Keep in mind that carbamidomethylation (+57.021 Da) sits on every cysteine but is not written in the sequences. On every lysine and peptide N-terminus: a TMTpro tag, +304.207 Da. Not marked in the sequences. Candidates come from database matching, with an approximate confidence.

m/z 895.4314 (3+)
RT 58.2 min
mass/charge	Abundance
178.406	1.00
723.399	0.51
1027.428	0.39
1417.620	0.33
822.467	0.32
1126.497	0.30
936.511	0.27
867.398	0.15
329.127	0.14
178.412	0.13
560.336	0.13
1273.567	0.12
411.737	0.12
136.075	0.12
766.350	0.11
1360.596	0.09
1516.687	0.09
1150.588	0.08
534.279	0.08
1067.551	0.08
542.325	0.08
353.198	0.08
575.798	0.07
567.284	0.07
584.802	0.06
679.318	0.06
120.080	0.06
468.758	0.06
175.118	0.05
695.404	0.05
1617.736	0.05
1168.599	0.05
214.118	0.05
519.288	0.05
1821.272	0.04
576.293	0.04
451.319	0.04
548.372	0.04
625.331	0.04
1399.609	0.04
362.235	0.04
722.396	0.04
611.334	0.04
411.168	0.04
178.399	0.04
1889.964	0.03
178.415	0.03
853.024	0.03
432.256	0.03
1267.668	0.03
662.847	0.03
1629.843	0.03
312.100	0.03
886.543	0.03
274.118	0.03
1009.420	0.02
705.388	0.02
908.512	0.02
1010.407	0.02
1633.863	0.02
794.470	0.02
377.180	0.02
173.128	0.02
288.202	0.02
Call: GPTYVNMTVGSFVCTSCSGSLR - 0.99
Elemental formula: C107[13C]7H183N29[15N]2O37S3
Calculated mass: 2683.2729 Da
Precursor mass error: -0.2 ppm
Bond coverage: 19 of 21
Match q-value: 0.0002
Organism: Homo sapiens
Observed mass: 2683.272 Da
Order not shown by the fragments: P2-T3, G19-S20
Matched peaks: 723.399 -> b(4), 1027.428 -> y(9), 1417.620 -> y(13), 822.467 -> b(5), 1126.497 -> y(10), 936.511 -> b(6), 867.398 -> y(8), 560.336 -> b(3), 1273.567 -> y(11), 136.075 -> Imm-Y, 766.350 -> y(7), 1360.596 -> y(12), 1516.687 -> y(14), 1150.588 -> b(8)-H2O, 1067.551 -> b(7), 542.325 -> b(3)-H2O, 679.318 -> y(6), 120.080 -> Imm-F, 175.118 -> y(1), 695.404 -> a(4), 1617.736 -> y(15), 1168.599 -> b(8), 214.118 -> int VN, 519.288 -> y(5), 1399.609 -> y(13)-H2O, 362.235 -> b(1), 432.256 -> y(4), 1267.668 -> b(9), 1009.420 -> y(9)-H2O, 705.388 -> b(4)-H2O, 908.512 -> a(6), 1010.407 -> y(9)-NH3, 794.470 -> a(5), 377.180 -> int YVN, 288.202 -> y(2)

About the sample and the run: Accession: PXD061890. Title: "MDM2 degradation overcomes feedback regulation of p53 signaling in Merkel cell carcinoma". In terms of species, the sample is from Homo sapiens. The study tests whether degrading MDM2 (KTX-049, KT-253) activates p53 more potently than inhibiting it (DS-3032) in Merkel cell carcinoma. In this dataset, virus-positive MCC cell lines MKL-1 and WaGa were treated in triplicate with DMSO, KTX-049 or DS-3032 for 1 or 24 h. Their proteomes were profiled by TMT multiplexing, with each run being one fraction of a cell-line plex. Digest: trypsin. Fragmentation was carried out by HCD, with Orbitrap Fusion Lumos as the instrument.